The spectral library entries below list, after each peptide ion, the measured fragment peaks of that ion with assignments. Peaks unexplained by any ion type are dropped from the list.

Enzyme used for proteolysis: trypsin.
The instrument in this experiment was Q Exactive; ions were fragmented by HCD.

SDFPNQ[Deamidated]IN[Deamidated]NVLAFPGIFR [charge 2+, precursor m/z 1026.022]
#1 [175.119] 141 y1
#2 [203.066] 56 b2
#3 [212.103] 291 int. PN
#4 [244.092] 84 int. NQ[Deamidated]
#5 [268.165] 66 int. PGI
#6 [322.187] 137 y2
#7 [341.145] 550 int. PNQ[Deamidated]
#8 [350.135] 57 b3
#9 [415.234] 46 int. FPGI
#10 [454.229] 229 int. PNQ[Deamidated]I
#11 [488.216] 56 int. FPNQ[Deamidated]
#12 [569.256] 137 int. PNQ[Deamidated]IN[Deamidated]
#13 [572.318] 163 y5-NH3
#14 [589.345] 999 y5
#15 [683.301] 67 int. PNQ[Deamidated]IN[Deamidated]N
#16 [690.277] 56 b6
#17 [736.414] 538 y6
#18 [803.355] 51 b7
#19 [807.449] 515 y7
#20 [851.457] 75 y15^2+
#21 [851.955] 92 y15^2+ isotope
#22 [920.535] 781 y8
#23 [1019.604] 213 y9
#24 [1133.648] 216 y10
#25 [1248.675] 643 y11
#26 [1361.760] 290 y12
#27 [1490.807] 127 y13
#28 [1604.847] 114 y14
#29 [1605.841] 128 y14 isotope
#30 [1701.896] 138 y15
Confidence in the match: 90%
Alternatives: SDFPN[Deamidated]QIN[Deamidated]NVLAFPGIFR (prob. 5%)

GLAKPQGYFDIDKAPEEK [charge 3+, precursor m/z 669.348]
#1 [143.118] 767 a2
#2 [147.113] 308 y1
#3 [171.113] 556 b2
#4 [242.150] 177 b3
#5 [258.145] 510 y2-H2O
#6 [276.155] 493 y2
#7 [283.140] 225 int. PQG
#8 [349.151] 206 int. QGY
#9 [356.146] 223 int. PEE
#10 [446.204] 184 int. PQGY
#11 [465.251] 188 y8^2+
#12 [502.251] 999 y4
#13 [555.276] 144 y5-H2O
#14 [573.288] 537 y5
#15 [652.378] 232 b7
#16 [701.384] 289 y6
#17 [708.298] 292 int. PQGYFD
#18 [815.440] 251 b8
#19 [816.405] 404 y7
#20 [818.896] 628 y14^2+
#21 [929.495] 218 y8
#22 [1044.524] 202 y9
#23 [1077.541] 244 b10
#24 [1191.595] 237 y10
#25 [1411.684] 189 y12
Confidence in the match: 99%

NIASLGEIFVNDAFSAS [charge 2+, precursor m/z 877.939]
#1 [159.076] 525 y2-H2O
#2 [177.087] 189 y2
#3 [187.072] 52 int. GE
#4 [200.139] 999 a2
#5 [207.113] 77 int. FS-CO
#6 [217.097] 220 int. FS-H2O
#7 [219.149] 72 int. FV-CO
#8 [228.134] 987 b2
#9 [230.077] 270 int. ND
#10 [235.108] 100 int. FS
#11 [246.109] 193 y3-H2O
#12 [247.144] 95 int. FV
#13 [264.119] 124 y3
#14 [282.145] 70 b3-NH3
#15 [299.172] 443 b3
#16 [300.155] 143 int. LGE
#17 [301.114] 343 int. NDA
#18 [329.146] 168 int. VND
#19 [334.140] 54 int. DAF
#20 [361.187] 50 int. FVN
#21 [368.193] 376 b4-H2O
#22 [369.177] 88 b4-NH3
#23 [386.203] 206 b4
#24 [393.177] 58 y4-H2O
#25 [400.183] 69 int. VNDA
#26 [411.188] 80 y4
#27 [447.224] 53 int. GEIF
#28 [448.182] 122 int. NDAF
#29 [471.293] 64 a5
#30 [476.214] 151 int. FVND
#31 [481.277] 186 b5-H2O
#32 [482.258] 68 b5-NH3
#33 [499.288] 52 b5
#34 [556.309] 85 b6
#35 [667.342] 112 b7-H2O
#36 [668.326] 106 b7-NH3
#37 [685.351] 241 b7
#38 [780.425] 66 b8-H2O
#39 [781.413] 77 b8-NH3
#40 [798.437] 248 b8
#41 [928.484] 76 b9-NH3
#42 [945.505] 155 b9
#43 [1044.576] 106 b10
#44 [1273.640] 62 b12
#45 [1344.682] 61 b13
Confidence in the match: 99%